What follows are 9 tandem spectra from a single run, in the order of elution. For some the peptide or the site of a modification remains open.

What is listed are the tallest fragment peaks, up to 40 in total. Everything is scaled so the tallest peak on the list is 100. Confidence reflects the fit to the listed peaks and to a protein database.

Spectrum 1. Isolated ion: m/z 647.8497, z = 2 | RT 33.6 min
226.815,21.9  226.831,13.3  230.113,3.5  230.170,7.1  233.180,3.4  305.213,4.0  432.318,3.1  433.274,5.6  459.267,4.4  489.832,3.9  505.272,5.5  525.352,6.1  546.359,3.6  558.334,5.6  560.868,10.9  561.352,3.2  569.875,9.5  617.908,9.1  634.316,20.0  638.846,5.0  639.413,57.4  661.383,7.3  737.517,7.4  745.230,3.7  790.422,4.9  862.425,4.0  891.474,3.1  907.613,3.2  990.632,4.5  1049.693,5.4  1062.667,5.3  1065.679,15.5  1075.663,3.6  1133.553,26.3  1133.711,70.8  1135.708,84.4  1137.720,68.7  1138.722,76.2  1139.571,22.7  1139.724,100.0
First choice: [TMTpro]-QLDQ[Deamidated]TTQR (prob. 0.80)
Measured neutral mass: 1293.685 Da
Peak labels:
226.815,21.9[?]  226.831,13.3[?]  230.113,3.5[?]  230.170,7.1[?]  233.180,3.4[?]  305.213,4.0[whole tag]  432.318,3.1[?]  433.274,5.6[b1]  459.267,4.4[?]  489.832,3.9[?]  505.272,5.5[y4]  525.352,6.1[?]  546.359,3.6[b2]  558.334,5.6[?]  560.868,10.9[?]  561.352,3.2[?]  569.875,9.5[?]  617.908,9.1[?]  634.316,20.0[y5]  638.846,5.0[precursor-H2O²⁺]  639.413,57.4[?]  661.383,7.3[b3]  737.517,7.4[?]  745.230,3.7[?]  790.422,4.9[b4]  862.425,4.0[y7]  891.474,3.1[b5]  907.613,3.2[?]  990.632,4.5[?]  1049.693,5.4[?]  1062.667,5.3[?]  1065.679,15.5[?]  1075.663,3.6[?]  1133.553,26.3[?]  1133.711,70.8[?]  1135.708,84.4[?]  1137.720,68.7[?]  1138.722,76.2[?]  1139.571,22.7[?]  1139.724,100.0[?]

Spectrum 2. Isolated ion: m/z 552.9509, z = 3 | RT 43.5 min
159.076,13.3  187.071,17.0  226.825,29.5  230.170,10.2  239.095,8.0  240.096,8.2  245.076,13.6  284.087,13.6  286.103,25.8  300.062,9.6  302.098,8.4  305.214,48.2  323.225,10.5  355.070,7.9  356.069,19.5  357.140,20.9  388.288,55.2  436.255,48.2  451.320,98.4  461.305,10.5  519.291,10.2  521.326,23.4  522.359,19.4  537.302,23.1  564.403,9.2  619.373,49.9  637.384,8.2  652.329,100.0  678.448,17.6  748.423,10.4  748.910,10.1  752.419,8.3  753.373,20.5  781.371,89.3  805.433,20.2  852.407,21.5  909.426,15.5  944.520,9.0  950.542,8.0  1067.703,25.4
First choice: [TMTpro]-MTDEAGED[Dehydrated]AK[TMTpro] (prob. 0.70); else [TMTpro]-MTDEAGE[Dehydrated]DAK[TMTpro] (prob. 0.20)
The doubt is over which residue is modified.
Measured neutral mass: 1655.831 Da
Peak labels (best match):
159.076,13.3[internal GE-CO]  187.071,17.0[internal GE]  226.825,29.5[?]  230.170,10.2[?]  239.095,8.0[?]  240.096,8.2[?]  245.076,13.6[internal DE]  284.087,13.6[internal GED[Dehydrated]]  286.103,25.8[?]  300.062,9.6[?]  302.098,8.4[?]  305.214,48.2[whole tag]  323.225,10.5[?]  355.070,7.9[?]  356.069,19.5[?]  357.140,20.9[?]  388.288,55.2[?]  436.255,48.2[b1]  451.320,98.4[y1]  461.305,10.5[?]  519.291,10.2[b2-H2O]  521.326,23.4[?]  522.359,19.4[y2]  537.302,23.1[b2]  564.403,9.2[?]  619.373,49.9[y3]  637.384,8.2[?]  652.329,100.0[b3]  678.448,17.6[?]  748.423,10.4[y4]  748.910,10.1[?]  752.419,8.3[?]  753.373,20.5[a4]  781.371,89.3[b4]  805.433,20.2[y5]  852.407,21.5[b5]  909.426,15.5[b6]  944.520,9.0[?]  950.542,8.0[?]  1067.703,25.4[?]

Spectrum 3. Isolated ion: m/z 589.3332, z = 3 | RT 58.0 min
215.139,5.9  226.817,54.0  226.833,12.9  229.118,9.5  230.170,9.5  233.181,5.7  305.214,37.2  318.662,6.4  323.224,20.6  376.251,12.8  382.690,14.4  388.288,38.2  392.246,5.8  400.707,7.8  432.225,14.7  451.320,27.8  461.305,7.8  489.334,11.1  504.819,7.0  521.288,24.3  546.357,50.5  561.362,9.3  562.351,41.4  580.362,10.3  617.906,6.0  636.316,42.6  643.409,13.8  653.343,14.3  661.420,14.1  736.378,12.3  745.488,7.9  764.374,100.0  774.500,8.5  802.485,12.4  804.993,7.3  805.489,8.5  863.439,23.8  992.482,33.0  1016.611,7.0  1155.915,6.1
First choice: [TMTpro]-SEDQVELVE[Dehydrated]K[TMTpro] (prob. 0.85)
Modified residues: a TMTpro tag on the N-terminus, dehydration on E9 and a TMTpro tag on K10
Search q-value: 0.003
Measured neutral mass: 1764.978 Da
Peak labels:
215.139,5.9[?]  226.817,54.0[?]  226.833,12.9[?]  229.118,9.5[internal VE]  230.170,9.5[?]  233.181,5.7[?]  305.214,37.2[whole tag]  318.662,6.4[?]  323.224,20.6[?]  376.251,12.8[?]  382.690,14.4[?]  388.288,38.2[?]  392.246,5.8[b1]  400.707,7.8[?]  432.225,14.7[?]  451.320,27.8[y1]  461.305,7.8[?]  489.334,11.1[?]  504.819,7.0[?]  521.288,24.3[b2]  546.357,50.5[?]  561.362,9.3[?]  562.351,41.4[y2]  580.362,10.3[?]  617.906,6.0[?]  636.316,42.6[b3]  643.409,13.8[y3-H2O]  653.343,14.3[?]  661.420,14.1[y3]  736.378,12.3[a4]  745.488,7.9[?]  764.374,100.0[b4]  774.500,8.5[y4]  802.485,12.4[?]  804.993,7.3[?]  805.489,8.5[?]  863.439,23.8[b5]  992.482,33.0[b6]  1016.611,7.0[?]  1155.915,6.1[?]

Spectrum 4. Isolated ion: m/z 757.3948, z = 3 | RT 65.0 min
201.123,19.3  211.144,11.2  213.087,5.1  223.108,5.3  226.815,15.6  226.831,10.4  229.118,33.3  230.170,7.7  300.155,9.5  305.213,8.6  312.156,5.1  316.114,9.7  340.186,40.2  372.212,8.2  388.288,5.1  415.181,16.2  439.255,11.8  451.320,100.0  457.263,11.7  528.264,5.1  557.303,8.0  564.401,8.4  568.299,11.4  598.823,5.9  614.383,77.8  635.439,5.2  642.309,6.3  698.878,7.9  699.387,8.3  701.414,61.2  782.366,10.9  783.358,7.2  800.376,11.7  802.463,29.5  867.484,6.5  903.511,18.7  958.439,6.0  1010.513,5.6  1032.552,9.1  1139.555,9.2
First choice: VEADLNGTPIEVETTSYK[TMTpro] (prob. 0.99)
Modified residues: a TMTpro tag on K18
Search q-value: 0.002
Protein: Major outer membrane protein (Bd0427, Q6MQN4)
Measured neutral mass: 2269.163 Da
Peak labels:
201.123,19.3[a2]  211.144,11.2[internal PI]  213.087,5.1[?]  223.108,5.3[?]  226.815,15.6[?]  226.831,10.4[?]  229.118,33.3[b2]  230.170,7.7[?]  300.155,9.5[b3]  305.213,8.6[whole tag]  312.156,5.1[?]  316.114,9.7[internal EAD]  340.186,40.2[internal PIE]  372.212,8.2[?]  388.288,5.1[?]  415.181,16.2[b4]  439.255,11.8[internal PIEV]  451.320,100.0[y1]  457.263,11.7[?]  528.264,5.1[b5]  557.303,8.0[y7-H2O²⁺]  564.401,8.4[?]  568.299,11.4[internal PIEVE]  598.823,5.9[?]  614.383,77.8[y2]  635.439,5.2[?]  642.309,6.3[b6]  698.878,7.9[?]  699.387,8.3[?]  701.414,61.2[y3]  782.366,10.9[b8-H2O]  783.358,7.2[b8-NH3]  800.376,11.7[b8]  802.463,29.5[y4]  867.484,6.5[?]  903.511,18.7[y5]  958.439,6.0[?]  1010.513,5.6[b10]  1032.552,9.1[y6]  1139.555,9.2[b11]

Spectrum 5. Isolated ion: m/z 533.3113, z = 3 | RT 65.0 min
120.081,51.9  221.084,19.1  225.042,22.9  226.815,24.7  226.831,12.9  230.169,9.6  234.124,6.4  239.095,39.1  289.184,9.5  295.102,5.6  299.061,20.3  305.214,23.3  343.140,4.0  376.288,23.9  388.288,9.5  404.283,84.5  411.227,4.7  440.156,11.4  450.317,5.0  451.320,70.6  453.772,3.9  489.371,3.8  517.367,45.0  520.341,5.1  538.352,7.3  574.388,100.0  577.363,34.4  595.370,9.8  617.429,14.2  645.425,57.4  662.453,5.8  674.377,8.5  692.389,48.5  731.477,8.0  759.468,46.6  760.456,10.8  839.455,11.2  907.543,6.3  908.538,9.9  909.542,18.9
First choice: unknown
Measured neutral mass: 1596.912 Da

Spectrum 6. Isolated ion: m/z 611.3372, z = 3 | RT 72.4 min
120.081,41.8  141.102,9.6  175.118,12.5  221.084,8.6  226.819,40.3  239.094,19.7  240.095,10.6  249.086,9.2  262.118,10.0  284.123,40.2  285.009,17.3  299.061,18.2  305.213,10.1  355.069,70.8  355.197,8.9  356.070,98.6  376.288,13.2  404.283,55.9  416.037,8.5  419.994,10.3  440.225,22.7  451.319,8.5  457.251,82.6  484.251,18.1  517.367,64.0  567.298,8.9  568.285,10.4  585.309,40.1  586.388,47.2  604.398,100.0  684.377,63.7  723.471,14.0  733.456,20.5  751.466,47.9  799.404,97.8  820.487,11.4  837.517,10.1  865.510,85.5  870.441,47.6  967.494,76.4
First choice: [TMTpro]-VLSFNPADVQPNAR (prob. 0.99)
Modified residues: a TMTpro tag on the N-terminus
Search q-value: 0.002
Measured neutral mass: 1830.990 Da
Peak labels:
120.081,41.8[imm F]  141.102,9.6[?]  175.118,12.5[y1]  221.084,8.6[?]  226.819,40.3[?]  239.094,19.7[?]  240.095,10.6[?]  249.086,9.2[?]  262.118,10.0[internal FN]  284.123,40.2[internal PAD]  285.009,17.3[?]  299.061,18.2[?]  305.213,10.1[whole tag]  355.069,70.8[?]  355.197,8.9[?]  356.070,98.6[?]  376.288,13.2[a1]  404.283,55.9[b1]  416.037,8.5[?]  419.994,10.3[?]  440.225,22.7[y4-NH3]  451.319,8.5[?]  457.251,82.6[y4]  484.251,18.1[y9²⁺]  517.367,64.0[b2]  567.298,8.9[?]  568.285,10.4[y5-NH3]  585.309,40.1[y5]  586.388,47.2[b3-H2O]  604.398,100.0[b3]  684.377,63.7[y6]  723.471,14.0[a4]  733.456,20.5[b4-H2O]  751.466,47.9[b4]  799.404,97.8[y7]  820.487,11.4[?]  837.517,10.1[a5]  865.510,85.5[b5]  870.441,47.6[y8]  967.494,76.4[y9]

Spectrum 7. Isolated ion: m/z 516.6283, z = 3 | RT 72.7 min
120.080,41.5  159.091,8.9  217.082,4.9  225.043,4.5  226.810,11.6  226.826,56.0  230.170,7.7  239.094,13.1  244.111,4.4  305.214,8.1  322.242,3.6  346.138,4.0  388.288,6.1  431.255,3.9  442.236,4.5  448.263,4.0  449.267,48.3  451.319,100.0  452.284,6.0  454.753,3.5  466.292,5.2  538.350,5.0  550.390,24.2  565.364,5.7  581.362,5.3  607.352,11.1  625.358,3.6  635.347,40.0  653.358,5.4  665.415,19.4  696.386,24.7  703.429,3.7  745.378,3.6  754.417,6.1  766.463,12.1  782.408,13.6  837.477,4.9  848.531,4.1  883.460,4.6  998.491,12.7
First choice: unassigned
Measured neutral mass: 1546.863 Da

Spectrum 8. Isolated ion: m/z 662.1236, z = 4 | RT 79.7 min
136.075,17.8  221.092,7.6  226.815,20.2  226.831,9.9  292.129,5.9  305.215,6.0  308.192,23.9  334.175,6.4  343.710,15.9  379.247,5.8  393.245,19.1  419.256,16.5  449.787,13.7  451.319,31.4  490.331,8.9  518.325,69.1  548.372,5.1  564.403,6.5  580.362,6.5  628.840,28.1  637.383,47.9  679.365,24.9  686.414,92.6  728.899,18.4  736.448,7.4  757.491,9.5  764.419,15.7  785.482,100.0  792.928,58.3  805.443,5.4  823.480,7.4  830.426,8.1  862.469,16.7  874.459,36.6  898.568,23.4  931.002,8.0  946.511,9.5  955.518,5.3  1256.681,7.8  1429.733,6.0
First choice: no confident match
Measured neutral mass: 2644.465 Da

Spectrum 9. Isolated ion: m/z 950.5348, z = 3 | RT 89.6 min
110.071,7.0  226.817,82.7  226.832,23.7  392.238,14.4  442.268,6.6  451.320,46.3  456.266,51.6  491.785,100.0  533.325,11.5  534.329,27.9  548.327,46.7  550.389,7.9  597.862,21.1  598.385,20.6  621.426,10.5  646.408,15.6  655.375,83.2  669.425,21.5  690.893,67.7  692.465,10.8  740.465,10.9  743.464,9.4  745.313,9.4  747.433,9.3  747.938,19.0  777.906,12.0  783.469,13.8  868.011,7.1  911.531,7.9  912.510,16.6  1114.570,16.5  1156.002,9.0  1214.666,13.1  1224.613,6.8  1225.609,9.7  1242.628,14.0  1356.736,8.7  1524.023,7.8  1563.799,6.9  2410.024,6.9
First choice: [TMTpro]-LDLHQAIVDAIIQSDGDAAFK[TMTpro] as its M+1 isotope (prob. 0.90)
Modified residues: a TMTpro tag on the N-terminus and a TMTpro tag on K21
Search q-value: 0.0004
Measured neutral mass: 2848.583 Da (M+1 peak)
Peak labels:
110.071,7.0[imm H]  226.817,82.7[?]  226.832,23.7[?]  392.238,14.4[b4²⁺]  442.268,6.6[internal IIQS]  451.320,46.3[y1]  456.266,51.6[b5²⁺]  491.785,100.0[b6²⁺]  533.325,11.5[b2]  534.329,27.9[b2 iso1]  548.327,46.7[b7²⁺]  550.389,7.9[?]  597.862,21.1[b8²⁺]  598.385,20.6[y2]  621.426,10.5[?]  646.408,15.6[b3]  655.375,83.2[b9²⁺]  669.425,21.5[y3]  690.893,67.7[b10²⁺]  692.465,10.8[?]  740.465,10.9[y4]  743.464,9.4[?]  745.313,9.4[?]  747.433,9.3[b11²⁺]  747.938,19.0[b11²⁺ iso1]  777.906,12.0[?]  783.469,13.8[b4]  868.011,7.1[b13²⁺]  911.531,7.9[b5]  912.510,16.6[y6]  1114.570,16.5[y8]  1156.002,9.0[?]  1214.666,13.1[?]  1224.613,6.8[y9-H2O]  1225.609,9.7[y9-NH3]  1242.628,14.0[y9]  1356.736,8.7[?]  1524.023,7.8[?]  1563.799,6.9[?]  2410.024,6.9[?]

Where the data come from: Cleavage enzyme: trypsin. Spectra from Orbitrap Fusion Lumos.